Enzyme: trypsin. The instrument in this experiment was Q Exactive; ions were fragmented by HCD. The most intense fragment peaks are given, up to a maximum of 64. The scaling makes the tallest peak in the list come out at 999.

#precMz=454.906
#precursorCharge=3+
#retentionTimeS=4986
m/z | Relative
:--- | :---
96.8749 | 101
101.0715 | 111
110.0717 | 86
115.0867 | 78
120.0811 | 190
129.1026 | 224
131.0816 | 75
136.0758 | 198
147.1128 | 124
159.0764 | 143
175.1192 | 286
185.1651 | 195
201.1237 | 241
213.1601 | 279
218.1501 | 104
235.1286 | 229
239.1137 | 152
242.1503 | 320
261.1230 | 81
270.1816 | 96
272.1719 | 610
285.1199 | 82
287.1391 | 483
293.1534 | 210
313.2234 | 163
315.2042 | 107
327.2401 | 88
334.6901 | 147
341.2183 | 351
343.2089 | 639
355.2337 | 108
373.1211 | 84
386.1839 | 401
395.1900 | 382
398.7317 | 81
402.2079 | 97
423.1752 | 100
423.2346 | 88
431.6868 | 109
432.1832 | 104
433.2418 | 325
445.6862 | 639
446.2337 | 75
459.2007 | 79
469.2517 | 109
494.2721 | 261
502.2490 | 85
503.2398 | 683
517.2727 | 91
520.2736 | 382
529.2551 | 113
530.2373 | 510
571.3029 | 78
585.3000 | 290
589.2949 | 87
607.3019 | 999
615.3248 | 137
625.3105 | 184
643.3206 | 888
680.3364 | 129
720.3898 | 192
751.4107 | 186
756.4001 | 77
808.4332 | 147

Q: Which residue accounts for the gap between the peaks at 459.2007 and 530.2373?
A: The two peaks differ by 71.0366; this matches alanine (A), residue mass 71.0371.

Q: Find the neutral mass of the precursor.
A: 1361.696 Da, i.e. (m/z − 1.00728) × 3.

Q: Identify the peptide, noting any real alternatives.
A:
1. THGYALLSSGGTAK - 99%

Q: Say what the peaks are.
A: 147.1128 is y(1); 218.1501 is y(2); 433.2418 is y(5); 520.2736 is y(6); 607.3019 is y(7); 720.3898 is y(8); 239.1137 is b(2); 459.2007 is b(4); 530.2373 is b(5); 643.3206 is b(6); 756.4001 is b(7); 129.1026 is y(1)-H2O; 201.1237 is y(2)-NH3; 503.2398 is y(6)-NH3; 589.2949 is y(7)-H2O; 625.3105 is b(6)-H2O; 615.3248 is a(6); 110.0717 is H immonium; 136.0758 is Y immonium

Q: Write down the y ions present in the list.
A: y1, y2, y5, y6, y7 and y8.

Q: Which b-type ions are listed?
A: b2, b4, b5, b6 and b7.